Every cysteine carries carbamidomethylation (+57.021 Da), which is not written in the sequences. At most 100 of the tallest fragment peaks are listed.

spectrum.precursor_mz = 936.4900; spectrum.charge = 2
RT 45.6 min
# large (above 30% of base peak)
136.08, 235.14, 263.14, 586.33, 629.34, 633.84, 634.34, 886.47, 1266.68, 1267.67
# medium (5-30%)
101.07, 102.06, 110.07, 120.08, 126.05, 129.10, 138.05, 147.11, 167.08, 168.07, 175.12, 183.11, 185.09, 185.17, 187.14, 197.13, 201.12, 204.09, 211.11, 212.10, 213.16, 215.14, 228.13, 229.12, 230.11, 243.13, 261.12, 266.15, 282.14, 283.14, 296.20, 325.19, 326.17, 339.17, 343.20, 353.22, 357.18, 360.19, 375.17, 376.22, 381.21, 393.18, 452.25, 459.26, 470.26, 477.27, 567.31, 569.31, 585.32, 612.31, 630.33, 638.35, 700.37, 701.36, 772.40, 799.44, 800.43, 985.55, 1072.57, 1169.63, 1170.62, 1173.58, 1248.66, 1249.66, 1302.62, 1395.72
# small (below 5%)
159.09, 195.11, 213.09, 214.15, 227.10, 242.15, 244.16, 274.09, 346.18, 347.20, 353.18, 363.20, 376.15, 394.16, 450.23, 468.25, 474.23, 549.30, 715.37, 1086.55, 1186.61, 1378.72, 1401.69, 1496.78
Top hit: YVLTQ(deam)PPSVSVAPGQTAR (prob. 90%)
Formula: C83H134N22O27
Calculated monoisotopic mass: 1870.9789 Da
Intensity explained: 67%
Observed mass: 1870.965 Da
Residues whose order the peaks leave open: Y1-V2, P13-Q15, T16-A17
Explained peaks:
101.07 immonium Q
136.08 immonium Y
167.08 int PS-H2O
175.12 y(1)
185.09 int PS
185.17 int VL-CO
187.14 int LT-CO
195.11 int PP
197.13 int LT-H2O
212.10 int QT-H2O
213.16 int VL
215.14 int LT
227.10 int Q(deam)P
230.11 int QT
235.14 a(2)
263.14 b(2)
282.14 int PPS
283.14 int PGQ
325.19 int VAPG
347.20 y(3)
376.22 b(3)
381.21 int PPSV
459.26 b(4)-H2O
468.25 int PPSVS
470.26 int PSVSV
477.27 b(4)
567.31 int PPSVSV
585.32 y(12)++
612.31 y(6)-NH3
629.34 y(6)
633.84 y(13)++
634.34 y(13)++ iso1
700.37 y(7)
799.44 y(8)
886.47 y(9)
985.55 y(10)
1072.57 y(11)
1169.63 y(12)
1170.62 y(12) iso1
1248.66 y(13)-H2O
1249.66 y(13)-NH3
1266.68 y(13)
1267.67 y(13) iso1
1395.72 y(14)
1496.78 y(15)

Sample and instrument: The sample was sourced from Homo sapiens. Recorded for this sample: material: peripheral blood mononuclear cell culture supernatant; treatment: untreated control; extract: secreted proteins; method: Q Exactive shotgun proteomics. How were the ions fragmented? By HCD.